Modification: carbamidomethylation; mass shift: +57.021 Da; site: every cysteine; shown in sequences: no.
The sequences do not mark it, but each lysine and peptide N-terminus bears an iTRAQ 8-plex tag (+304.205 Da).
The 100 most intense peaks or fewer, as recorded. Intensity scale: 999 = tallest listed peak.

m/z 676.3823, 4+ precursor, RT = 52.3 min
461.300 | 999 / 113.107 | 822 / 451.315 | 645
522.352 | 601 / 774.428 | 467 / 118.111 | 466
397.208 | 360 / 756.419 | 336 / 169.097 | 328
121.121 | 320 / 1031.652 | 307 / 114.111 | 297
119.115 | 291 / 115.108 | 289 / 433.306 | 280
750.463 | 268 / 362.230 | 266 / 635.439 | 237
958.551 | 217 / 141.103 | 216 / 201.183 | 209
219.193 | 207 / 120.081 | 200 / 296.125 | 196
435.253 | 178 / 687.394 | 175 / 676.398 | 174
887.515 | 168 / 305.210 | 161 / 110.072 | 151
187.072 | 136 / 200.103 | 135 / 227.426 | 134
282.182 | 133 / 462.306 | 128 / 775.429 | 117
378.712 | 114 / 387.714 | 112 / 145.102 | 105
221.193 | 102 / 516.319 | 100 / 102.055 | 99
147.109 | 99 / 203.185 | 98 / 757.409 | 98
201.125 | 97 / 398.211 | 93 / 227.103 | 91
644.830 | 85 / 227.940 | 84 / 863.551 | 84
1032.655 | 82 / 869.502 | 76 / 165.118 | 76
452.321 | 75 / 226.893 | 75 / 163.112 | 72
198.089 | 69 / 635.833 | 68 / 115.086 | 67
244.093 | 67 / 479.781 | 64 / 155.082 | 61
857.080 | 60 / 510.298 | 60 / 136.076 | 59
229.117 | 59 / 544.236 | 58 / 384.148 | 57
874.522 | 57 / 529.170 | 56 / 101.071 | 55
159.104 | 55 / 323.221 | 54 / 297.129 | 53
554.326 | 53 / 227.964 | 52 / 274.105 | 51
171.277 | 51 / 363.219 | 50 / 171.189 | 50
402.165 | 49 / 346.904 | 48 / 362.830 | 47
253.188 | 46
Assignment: GVPESLASGEGAAAGLPALDLAK
Confidence: confident
Next best: none in contention
Monoisotopic mass: 2701.5112 Da; Intensity explained: 71%; Cleavages seen: 12 of 22; Neutral mass: 2701.500 Da
Fragment matches: 102.055 (Imm-E), 113.107 (reporter), 114.111 (reporter), 115.108 (reporter), 118.111 (reporter), 119.115 (reporter), 121.121 (reporter), 141.103 (int. PA-CO), 169.097 (int. PA), 187.072 (int. GE), 200.103 (int. GAA), 227.103 (int. PE), 229.117 (int. LD), 244.093 (int. GEG), 274.105 (int. SGE), 282.182 (int. LPA), 305.210 (whole tag), 362.230 (b1), 397.208 (int. PALD), 398.211 (int. PALD iso1), 433.306 (a2), 451.315 (y1), 452.321 (y1 iso1), 461.300 (b2), 462.306 (b2 iso1), 516.319 (y7++), 522.352 (y2), 635.439 (y3), 687.394 (b4), 750.463 (y4), 756.419 (b5-H2O), 774.428 (b5), 775.429 (b5 iso1), 863.551 (y5), 869.502 (b6-H2O), 887.515 (b6), 958.551 (b7), 1031.652 (y7), 1032.655 (y7 iso1)

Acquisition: Sample: Capra hircus. Recorded for this sample: strain: Anhui white goat; material: ovary; itraq mix: prepubertal and pubertal ovaries. Digestion: trypsin. The peptides were measured on Q Exactive HF.